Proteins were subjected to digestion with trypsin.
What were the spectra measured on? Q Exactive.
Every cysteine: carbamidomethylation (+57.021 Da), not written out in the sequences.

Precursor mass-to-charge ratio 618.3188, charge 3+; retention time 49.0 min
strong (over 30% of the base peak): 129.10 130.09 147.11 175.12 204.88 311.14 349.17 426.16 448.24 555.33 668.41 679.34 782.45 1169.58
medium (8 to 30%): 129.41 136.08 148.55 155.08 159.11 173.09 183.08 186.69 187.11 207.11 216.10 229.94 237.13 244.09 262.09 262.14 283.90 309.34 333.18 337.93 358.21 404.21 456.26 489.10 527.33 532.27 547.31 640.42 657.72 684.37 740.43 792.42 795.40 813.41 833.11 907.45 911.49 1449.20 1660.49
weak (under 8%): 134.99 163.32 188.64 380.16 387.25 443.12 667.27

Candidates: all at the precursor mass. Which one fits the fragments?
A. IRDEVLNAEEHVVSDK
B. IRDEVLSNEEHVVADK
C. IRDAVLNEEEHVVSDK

C fits best. Totals of matched b and y ions: 10 for A, 3 for B and 13 for C.

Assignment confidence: 99%
Explained peaks:
129.10,y1-H2O
147.11,y1
555.33,b5
130.09,y1-NH3
668.41,b6
448.24,y4
349.17,y3
1169.58,b10
782.45,b7
456.26,b4
911.49,b8
684.37,y6
244.09,internal NE
237.13,internal HV
527.33,a5
262.14,y2
795.40,y7-H2O
159.11,internal VS-CO
547.31,y5
187.11,internal VS
216.10,internal NE-CO
813.41,y7
640.42,a6